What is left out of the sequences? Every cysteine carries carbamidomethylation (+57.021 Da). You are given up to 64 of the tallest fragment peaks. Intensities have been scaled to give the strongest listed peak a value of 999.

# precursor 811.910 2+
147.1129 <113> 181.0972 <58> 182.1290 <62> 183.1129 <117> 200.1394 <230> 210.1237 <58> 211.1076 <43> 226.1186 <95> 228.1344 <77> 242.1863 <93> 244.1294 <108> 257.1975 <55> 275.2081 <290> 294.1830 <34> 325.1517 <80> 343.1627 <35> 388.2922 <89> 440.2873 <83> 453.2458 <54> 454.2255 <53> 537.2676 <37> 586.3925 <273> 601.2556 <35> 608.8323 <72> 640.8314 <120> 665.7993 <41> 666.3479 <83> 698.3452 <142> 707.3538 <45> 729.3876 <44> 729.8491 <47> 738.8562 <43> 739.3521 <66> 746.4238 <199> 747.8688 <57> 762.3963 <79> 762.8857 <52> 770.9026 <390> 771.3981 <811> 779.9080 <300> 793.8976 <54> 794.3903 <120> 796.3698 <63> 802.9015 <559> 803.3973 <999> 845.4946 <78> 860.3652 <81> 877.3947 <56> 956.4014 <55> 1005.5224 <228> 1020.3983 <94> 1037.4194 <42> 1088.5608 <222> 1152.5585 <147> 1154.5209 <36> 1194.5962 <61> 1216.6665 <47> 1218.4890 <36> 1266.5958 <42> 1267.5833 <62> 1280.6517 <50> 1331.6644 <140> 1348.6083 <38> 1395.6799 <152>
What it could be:
- QVDKM(ox)CVCPTLKK | high, 99%
Molecular formula: C67H119N19O21S3
Calculated mass: 1621.7990 Da
Intensity explained: 68%
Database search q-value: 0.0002
Taxon: Arabidopsis thaliana
Observed mass: 1621.805 Da
Annotated peaks:
147.1129: y1
200.1394: a2
210.1237: b2-H2O
211.1076: b2-NH3
228.1344: b2
242.1863: internal LK
244.1294: internal DK
257.1975: y2-H2O
275.2081: y2
325.1517: b3-H2O
343.1627: b3
388.2922: y3
440.2873: internal PTLK
453.2458: b4-H2O
454.2255: b4-NH3
586.3925: y5
608.8323: y10-CH4SO 2+
640.8314: y10 2+
665.7993: b11-H2O 2+
666.3479: y11-CH4SO 2+
698.3452: y11 2+
729.8491: b12-H2O 2+
738.8562: b12 2+
739.3521: b12 2+ 13C
746.4238: y6
779.9080: prec-CH4SO 2+
802.9015: prec-H2O 2+
803.3973: prec-NH3 2+
845.4946: y7
860.3652: b7-NH3
877.3947: b7
1005.5224: y8
1020.3983: b8-NH3
1037.4194: b8
1088.5608: y9-CH4SO
1152.5585: y9
1218.4890: b10-NH3
1280.6517: y10
1348.6083: b11
1395.6799: y11

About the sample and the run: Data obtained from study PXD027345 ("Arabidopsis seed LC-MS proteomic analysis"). The origin of the sample is Arabidopsis thaliana. The sample: strain: Columbia-0; material: germinating seeds; genotype: wild type; extract: total protein, chloroform/methanol precipitation, tryptic digest. Proteolytic enzyme: trypsin. How were the spectra acquired? On Q Exactive HF, using HCD.